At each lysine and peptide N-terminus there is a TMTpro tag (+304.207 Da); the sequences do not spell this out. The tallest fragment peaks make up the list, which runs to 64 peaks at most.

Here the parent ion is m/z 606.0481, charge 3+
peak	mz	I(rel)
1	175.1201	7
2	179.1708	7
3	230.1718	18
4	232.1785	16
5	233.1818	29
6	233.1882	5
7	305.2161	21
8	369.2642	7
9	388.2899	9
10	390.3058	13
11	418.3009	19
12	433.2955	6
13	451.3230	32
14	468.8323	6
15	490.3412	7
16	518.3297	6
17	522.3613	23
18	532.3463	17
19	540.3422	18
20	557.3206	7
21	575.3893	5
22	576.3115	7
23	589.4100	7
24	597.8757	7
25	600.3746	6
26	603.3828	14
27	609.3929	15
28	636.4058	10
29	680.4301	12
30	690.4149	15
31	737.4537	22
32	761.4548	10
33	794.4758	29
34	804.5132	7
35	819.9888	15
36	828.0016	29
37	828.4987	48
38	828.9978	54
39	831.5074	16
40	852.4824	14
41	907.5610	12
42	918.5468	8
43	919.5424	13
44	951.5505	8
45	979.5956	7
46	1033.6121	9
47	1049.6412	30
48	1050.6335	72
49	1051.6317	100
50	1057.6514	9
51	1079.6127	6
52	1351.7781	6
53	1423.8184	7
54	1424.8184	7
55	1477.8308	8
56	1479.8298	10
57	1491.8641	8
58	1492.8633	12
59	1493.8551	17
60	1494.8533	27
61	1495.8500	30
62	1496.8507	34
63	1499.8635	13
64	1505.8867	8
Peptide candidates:
#1 KQVDTNAK: 0.90
Modified residues: only the fixed ones
Chemical formula: C61[13C]21H141N15[15N]6O23
Calculated mass: 1815.1036 Da
Share of listed intensity explained: 16%
Backbone bonds with an ion: 7 of 7
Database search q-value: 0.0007
Protein's organism: Mus musculus
Observed mass: 1815.122 Da
Residues whose order the peaks leave open: none
Peaks accounted for: intact tag at 305.2161 | b1++ at 369.2642 | b2++ at 433.2955 | y1 at 451.3230 | y2 at 522.3613 | b4++ at 540.3422 | p-NH3+++ at 600.3746 | y3 at 636.4058 | y4 at 737.4537 | y5 at 852.4824 | y6 at 951.5505 | y7 at 1079.6127

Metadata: The sample under study is from Mus musculus. Experimental condition: run type: fraction series; material: hippocampus; fraction: 8. Cleaved with trypsin. Acquired on Orbitrap Exploris 480 with HCD.